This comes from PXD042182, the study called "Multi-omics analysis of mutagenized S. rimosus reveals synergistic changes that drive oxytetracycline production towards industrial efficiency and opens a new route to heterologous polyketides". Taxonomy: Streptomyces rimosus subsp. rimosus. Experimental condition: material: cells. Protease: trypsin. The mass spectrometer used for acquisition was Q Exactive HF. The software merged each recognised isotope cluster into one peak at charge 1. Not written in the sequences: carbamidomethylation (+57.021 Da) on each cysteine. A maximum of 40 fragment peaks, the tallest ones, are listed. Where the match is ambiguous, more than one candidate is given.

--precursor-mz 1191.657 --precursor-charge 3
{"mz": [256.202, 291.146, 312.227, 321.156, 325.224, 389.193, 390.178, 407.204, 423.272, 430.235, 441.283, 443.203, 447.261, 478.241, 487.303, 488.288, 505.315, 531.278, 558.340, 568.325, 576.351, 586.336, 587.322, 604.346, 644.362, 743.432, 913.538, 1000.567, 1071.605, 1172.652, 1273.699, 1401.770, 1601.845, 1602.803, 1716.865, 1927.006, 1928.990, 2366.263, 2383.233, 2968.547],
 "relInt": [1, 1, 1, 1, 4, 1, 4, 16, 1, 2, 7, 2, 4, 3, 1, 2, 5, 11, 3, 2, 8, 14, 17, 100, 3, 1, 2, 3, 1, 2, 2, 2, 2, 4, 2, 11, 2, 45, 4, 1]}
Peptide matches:
#1 IVVQPLDAEQTTASGLVIPDTAKEKPQEGVVLAVG - 60%
Ion assignments: 312.227 -> b3+, 604.346 -> y12-H2O++, 743.432 -> y8+